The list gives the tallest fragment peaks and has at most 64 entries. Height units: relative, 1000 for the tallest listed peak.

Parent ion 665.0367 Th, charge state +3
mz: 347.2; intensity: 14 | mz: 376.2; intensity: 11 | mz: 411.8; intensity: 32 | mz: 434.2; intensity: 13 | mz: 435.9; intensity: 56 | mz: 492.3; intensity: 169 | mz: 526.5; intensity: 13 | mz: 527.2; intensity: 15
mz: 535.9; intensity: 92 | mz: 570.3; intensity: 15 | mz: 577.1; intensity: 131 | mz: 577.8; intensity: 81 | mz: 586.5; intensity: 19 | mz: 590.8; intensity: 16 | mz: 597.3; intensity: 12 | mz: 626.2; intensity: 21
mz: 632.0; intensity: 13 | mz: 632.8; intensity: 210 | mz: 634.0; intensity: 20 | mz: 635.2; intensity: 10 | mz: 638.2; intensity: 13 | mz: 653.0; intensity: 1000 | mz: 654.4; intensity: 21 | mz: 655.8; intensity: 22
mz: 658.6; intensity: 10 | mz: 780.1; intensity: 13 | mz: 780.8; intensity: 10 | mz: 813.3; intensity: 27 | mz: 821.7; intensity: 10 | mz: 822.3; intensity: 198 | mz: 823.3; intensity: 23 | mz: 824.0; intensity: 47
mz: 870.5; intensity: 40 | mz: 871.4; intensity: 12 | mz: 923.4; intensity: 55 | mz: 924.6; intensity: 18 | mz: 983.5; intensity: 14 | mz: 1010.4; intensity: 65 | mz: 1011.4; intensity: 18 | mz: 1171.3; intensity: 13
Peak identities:
y7+ 822.3
y7++ 411.8
y8+ +T 923.4
y9+ +S 1010.4
b6+ 813.3
b7+ +G 870.5
b7++ 435.9
b8++ +I 492.3
b9++ +S 535.9
b14++ 824.0
b10-H2O++ 577.1
y7+ 13C 823.3
b7+ 13C 871.4
y8+ 13C 924.6
y9+ 13C 1011.4
Top candidate: (+229.16)-QVISGVGISTPQYSTAR (prob. 0.99)
Modifications: a TMT 6/10/11-plex tag on the N-terminus
Formula: C84[13C]4H146N23[15N]O28
Theoretical neutral mass: 1992.0843 Da
Share of listed intensity explained: 38%
Bond coverage: 6 of 16
Protein match: Protein piccolo (Pclo, Q9QYX7)
Location: 2980-2996
Measured neutral mass: 1992.088 Da
Stretches of unproven order: Q1-V6, P11-S14, T15-R17

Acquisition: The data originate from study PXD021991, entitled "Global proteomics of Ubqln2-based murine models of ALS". Organisms in this study: Homo sapiens and Mus musculus. Conditions of this sample: material: hippocampus; tmt channels: Ubqln2 knockout and wild type littermates mixed; method: TMT10-plex SPS-MS3, Orbitrap Fusion; fraction: 11. The proteins had been digested by trypsin. Fragmented by CID. MS2 resolution: low (0.5 m/z tolerance).